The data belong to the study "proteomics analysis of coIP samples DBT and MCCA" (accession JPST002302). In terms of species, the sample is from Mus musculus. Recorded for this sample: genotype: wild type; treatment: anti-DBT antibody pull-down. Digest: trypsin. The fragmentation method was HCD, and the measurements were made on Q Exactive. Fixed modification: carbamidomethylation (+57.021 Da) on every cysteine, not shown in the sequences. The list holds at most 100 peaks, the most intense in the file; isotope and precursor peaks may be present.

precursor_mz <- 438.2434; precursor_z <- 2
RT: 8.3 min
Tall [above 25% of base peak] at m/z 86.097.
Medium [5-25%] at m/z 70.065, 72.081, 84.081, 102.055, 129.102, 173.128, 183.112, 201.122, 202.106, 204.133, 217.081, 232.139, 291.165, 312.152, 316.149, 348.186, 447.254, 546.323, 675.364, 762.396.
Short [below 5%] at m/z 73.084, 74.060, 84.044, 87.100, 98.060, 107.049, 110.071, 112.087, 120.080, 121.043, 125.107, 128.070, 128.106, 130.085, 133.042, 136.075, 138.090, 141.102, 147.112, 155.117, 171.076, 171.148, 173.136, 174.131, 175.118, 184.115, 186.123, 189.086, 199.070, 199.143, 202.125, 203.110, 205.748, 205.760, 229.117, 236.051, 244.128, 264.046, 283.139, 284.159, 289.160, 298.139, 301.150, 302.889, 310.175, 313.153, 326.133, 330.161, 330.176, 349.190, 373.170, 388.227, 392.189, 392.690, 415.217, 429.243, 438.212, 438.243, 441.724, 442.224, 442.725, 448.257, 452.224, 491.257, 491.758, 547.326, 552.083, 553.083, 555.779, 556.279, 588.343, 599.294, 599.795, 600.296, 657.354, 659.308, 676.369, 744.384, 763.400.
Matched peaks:
mz,ion
72.081,imm. V
73.084,imm. V iso1
84.044,imm. E-H2O
84.081,imm. K-NH3
86.097,imm. L/I
87.100,imm. L/I iso1
102.055,imm. E
129.102,y1-H2O
130.085,y1-NH3
147.112,y1
171.148,int. VV-CO
173.128,a2
174.131,a2 iso1
183.112,b2-H2O
184.115,b2-H2O iso1
186.123,y2-H2O
189.086,int. SE-CO
199.070,int. SE-H2O
199.143,int. VV
201.122,b2
202.125,b2 iso1
204.133,y2
217.081,int. SE
229.117,int. EV
244.128,int. VGS
291.165,y3
298.139,int. SEV-H2O
301.150,int. VGSG
312.152,b3-H2O
313.153,b3-H2O iso1
316.149,int. SEV
330.161,b3
330.176,y4-H2O
348.186,y4
349.190,y4 iso1
415.217,int. SEVV
438.243,precursor 2+
447.254,y5
448.257,y5 iso1
546.323,y6
547.326,y6 iso1
657.354,y7-H2O
675.364,y7
676.369,y7 iso1
744.384,y8-H2O
762.396,y8
763.400,y8 iso1
Top hit: LSEVVGSGK (confidence 99%)
Molecular formula: C37H66N10O14
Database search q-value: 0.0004
Protein match: Lipoamide acyltransferase component of branched-chain alpha-keto acid dehydrogenase complex, mitochondrial (Dbt, P53395)
Taxon: Mus musculus